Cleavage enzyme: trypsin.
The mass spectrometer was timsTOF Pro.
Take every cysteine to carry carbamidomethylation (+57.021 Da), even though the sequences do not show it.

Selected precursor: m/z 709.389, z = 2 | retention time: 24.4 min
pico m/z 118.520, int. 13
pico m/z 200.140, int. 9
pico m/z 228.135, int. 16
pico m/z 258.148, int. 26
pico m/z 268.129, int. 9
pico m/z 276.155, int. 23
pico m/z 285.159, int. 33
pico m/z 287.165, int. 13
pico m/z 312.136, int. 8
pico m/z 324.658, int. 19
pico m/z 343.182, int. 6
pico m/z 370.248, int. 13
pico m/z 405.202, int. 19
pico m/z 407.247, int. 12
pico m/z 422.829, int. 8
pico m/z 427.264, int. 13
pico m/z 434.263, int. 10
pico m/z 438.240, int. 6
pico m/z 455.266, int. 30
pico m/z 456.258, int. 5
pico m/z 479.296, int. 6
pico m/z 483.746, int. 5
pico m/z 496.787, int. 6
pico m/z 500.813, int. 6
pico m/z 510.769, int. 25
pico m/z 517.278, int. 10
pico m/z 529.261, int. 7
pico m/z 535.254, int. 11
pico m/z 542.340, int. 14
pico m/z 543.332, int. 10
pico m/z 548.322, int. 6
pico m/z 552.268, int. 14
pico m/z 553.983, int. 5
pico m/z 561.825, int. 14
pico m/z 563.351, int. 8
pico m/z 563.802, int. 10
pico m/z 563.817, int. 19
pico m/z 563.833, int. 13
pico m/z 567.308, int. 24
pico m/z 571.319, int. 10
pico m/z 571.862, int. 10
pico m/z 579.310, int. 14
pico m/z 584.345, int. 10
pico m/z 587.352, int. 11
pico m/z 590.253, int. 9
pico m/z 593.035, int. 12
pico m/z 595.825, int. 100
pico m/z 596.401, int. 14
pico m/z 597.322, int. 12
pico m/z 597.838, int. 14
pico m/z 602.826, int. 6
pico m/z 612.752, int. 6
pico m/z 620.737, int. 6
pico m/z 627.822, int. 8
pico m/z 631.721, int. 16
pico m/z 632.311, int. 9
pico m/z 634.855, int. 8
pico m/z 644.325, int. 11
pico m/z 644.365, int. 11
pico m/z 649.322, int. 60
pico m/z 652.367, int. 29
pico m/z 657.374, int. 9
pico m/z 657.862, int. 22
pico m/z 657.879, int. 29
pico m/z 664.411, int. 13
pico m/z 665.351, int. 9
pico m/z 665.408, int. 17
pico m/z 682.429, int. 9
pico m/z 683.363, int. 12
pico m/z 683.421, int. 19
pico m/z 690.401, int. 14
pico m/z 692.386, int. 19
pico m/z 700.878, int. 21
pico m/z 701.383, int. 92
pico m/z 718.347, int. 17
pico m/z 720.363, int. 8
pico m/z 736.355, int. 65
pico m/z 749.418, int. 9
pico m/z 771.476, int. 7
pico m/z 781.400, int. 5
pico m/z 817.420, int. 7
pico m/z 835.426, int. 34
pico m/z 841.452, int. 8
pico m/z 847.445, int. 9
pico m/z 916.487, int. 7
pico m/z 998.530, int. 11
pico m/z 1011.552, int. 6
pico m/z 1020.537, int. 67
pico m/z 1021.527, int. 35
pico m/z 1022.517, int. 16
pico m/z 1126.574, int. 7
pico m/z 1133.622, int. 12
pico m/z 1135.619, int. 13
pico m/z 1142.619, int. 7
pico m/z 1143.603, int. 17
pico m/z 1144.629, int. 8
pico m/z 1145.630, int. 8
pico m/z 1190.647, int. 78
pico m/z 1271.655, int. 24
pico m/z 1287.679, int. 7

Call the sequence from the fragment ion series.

With m/z 709.389 and charge 2+, the precursor has a neutral mass of 1416.763 Da.

The y ions, taken from the C-terminus, build up from water plus a proton (19.018):
y2 276.155: +257.137 = a gap, perhaps E + K, or R + T
y3 405.202: +129.047 = E
y4 552.268: +147.066 = F
y5 649.322: +97.054 = P
y6 736.355: +87.033 = S
y7 835.426: +99.071 = V
y9 1020.537: +185.111 = a gap, perhaps G + K
y10 1133.622: +113.085 = L/I
y11 1190.647: +57.025 = G
Remainder from the last y ion to MH+: 227.12 = a gap, perhaps A + R, or L/I + N, or Q + V

b series, N-terminal residue first, counted from a proton (1.007):
b2 228.135: +227.128 = a gap, perhaps A + R, or L/I + N, or Q + V
b3 285.159: +57.024 = G
b5 455.266: +170.107 = a gap, perhaps A + V, or G + L/I
b7 682.429: +227.163 = a gap, perhaps K + V
b(n) 1142.619: +460.190 = a gap of unknown composition
b(n) 1271.655: +129.036 = E
Subtract the last b ion from the whole peptide (MH+, less water): 128.11 = K

Given the precursor mass, the b ion at 455.266 and the y ion at 1020.537 break bonds that are 57.03 apart: G
Given the precursor mass, the b ion at 455.266 and the y ion at 835.426 break bonds that are 128.09 apart: K

Combined: [gap 227.128]GLGKVSPFEEK. These steps give only the mass of each gap. Mass does not tell L from I, so L stands for either.

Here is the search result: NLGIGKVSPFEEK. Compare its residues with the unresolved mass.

227.128 Da is NL, whose residues add up to 227.127.
Whole peptide: calculated 1416.761 Da, measured 1416.763.

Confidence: 0.99
Interpreted peaks:
* 276.155 = y2
* 405.202 = y3
* 552.268 = y4
* 649.322 = y5
* 736.355 = y6
* 835.426 = y7
* 1020.537 = y9
* 510.769 = y9^2
* 1133.622 = y10
* 567.308 = y10^2
* 1190.647 = y11
* 595.825 = y11^2
* 652.367 = y12^2
* 228.135 = b2
* 285.159 = b3
* 455.266 = b5
* 682.429 = b7
* 1142.619 = b11
* 1271.655 = b12
* 258.148 = y2-H2O
* 718.347 = y6-H2O
* 817.420 = y7-H2O
* 268.129 = b3-NH3
* 438.240 = b5-NH3
* 664.411 = b7-H2O
* 665.408 = b7-NH3
* 627.822 = b12-NH3^2
* 200.140 = a2
* 427.264 = a5
* 700.878 = parent-NH3^2